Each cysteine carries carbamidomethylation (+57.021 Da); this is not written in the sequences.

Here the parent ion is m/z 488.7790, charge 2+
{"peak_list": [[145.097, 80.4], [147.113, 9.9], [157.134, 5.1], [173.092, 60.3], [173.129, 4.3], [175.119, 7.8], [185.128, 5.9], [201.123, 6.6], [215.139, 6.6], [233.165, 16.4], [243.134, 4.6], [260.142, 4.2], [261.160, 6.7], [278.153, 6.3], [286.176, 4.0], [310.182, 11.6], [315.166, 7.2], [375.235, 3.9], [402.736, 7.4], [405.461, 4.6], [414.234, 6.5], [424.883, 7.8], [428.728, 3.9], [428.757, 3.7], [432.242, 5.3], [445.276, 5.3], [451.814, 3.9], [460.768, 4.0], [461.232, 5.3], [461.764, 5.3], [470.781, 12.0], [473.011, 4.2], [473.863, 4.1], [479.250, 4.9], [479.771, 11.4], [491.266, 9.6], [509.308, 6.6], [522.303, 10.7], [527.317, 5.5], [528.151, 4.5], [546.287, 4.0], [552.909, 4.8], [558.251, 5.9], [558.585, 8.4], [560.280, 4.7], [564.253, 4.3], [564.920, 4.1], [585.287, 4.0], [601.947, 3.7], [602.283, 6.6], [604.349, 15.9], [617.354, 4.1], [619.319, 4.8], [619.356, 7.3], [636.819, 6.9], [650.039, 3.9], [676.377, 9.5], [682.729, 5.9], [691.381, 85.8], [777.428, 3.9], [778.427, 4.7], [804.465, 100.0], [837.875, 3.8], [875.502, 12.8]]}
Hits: {"TALSLNVMK": "near certain"}
Chemical formula: C42H77N11O13S
Explained intensity: 63%
Backbone bonds with an ion: 7 of 8
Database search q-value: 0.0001
Protein: RNA recognition motif-containing protein (TGME49_320100, A0A125YP27)
Position in protein: 236-244
Protein's organism: Toxoplasma gondii
Precursor neutral mass: 975.543 Da
Residues the ladder does not order: N6-V7
Ions assigned: 145.097 is a2; 147.113 is y1; 157.134 is int AL-28; 173.092 is b2; 173.129 is int LS-28; 185.128 is int AL; 201.123 is int LS; 260.142 is y2-18; 278.153 is y2; 286.176 is b3; 315.166 is int SLN; 402.736 is y7(2+); 414.234 is int SLNV; 479.771 is p-18(2+); 491.266 is y4; 604.349 is y5; 691.381 is y6; 804.465 is y7; 875.502 is y8

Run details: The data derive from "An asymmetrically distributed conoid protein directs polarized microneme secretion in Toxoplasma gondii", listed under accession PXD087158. The sample was taken from Toxoplasma gondii ME49. Recorded for this sample: extract: streptavidin enrichment of biotinylated proteins, in-gel tryptic digest. Proteins were digested with trypsin.